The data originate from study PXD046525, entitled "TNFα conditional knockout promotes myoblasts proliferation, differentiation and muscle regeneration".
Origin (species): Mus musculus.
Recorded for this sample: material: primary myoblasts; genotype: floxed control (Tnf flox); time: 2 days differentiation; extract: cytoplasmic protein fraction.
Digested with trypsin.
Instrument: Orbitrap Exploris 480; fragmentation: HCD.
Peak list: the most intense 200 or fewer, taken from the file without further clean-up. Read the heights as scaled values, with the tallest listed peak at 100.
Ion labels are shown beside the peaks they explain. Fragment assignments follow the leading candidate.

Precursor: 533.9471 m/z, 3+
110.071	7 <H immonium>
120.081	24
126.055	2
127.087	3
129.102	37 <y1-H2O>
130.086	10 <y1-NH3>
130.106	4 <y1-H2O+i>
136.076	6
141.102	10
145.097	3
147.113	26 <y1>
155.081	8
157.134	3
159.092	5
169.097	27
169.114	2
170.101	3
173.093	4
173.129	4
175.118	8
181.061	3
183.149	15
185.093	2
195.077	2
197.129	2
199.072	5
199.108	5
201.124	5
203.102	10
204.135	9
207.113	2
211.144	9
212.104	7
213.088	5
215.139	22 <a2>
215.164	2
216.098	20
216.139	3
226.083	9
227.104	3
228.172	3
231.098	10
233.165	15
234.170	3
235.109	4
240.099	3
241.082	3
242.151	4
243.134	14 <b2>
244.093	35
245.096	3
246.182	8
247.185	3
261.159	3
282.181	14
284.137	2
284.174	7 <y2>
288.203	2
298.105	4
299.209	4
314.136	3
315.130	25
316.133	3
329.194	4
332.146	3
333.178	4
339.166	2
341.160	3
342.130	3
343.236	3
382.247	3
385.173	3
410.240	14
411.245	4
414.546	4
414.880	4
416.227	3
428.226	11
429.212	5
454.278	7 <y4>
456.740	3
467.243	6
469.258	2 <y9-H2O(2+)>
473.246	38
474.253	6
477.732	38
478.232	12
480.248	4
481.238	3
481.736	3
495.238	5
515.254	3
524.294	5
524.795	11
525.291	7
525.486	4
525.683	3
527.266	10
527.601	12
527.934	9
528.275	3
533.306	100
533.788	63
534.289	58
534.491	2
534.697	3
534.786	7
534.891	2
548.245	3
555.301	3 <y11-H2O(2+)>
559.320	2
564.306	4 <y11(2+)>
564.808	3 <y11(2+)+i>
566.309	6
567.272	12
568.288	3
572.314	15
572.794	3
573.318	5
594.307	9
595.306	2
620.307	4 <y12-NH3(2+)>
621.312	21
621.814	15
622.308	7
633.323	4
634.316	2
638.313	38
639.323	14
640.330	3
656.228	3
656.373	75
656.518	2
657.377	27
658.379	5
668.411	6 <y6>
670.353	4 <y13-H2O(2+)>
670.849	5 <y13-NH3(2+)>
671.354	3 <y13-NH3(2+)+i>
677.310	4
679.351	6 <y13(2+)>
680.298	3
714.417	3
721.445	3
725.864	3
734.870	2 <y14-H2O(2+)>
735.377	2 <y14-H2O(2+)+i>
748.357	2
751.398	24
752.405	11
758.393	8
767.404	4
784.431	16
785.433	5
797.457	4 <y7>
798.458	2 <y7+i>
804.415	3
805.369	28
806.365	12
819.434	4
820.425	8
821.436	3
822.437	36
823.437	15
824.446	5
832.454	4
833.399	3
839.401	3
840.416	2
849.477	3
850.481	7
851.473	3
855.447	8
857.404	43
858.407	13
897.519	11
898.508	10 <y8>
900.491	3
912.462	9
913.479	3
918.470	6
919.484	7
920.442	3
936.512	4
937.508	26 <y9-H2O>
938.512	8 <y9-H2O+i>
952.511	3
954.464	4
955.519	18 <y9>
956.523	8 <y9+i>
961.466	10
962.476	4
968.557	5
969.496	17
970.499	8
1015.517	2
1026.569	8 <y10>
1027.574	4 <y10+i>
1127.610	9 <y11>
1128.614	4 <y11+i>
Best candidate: IETETAGTETLGIHK
Confidence: 0.99
PTMs: none | Chemical formula: C68H114N18O26 | Theoretical neutral mass: 1598.8152 Da | Mass error: +2.7 ppm | Backbone bonds with an ion: 10 of 14 | Precursor neutral mass: 1598.819 Da
Another precursor seems to contribute: NEAIASFEGK, 2+, precursor 533.27. Ions: y2 204.135, b2 244.093, b3 315.130, y3 333.178, y4 480.248, y6 638.313, y7 751.398, y8 822.437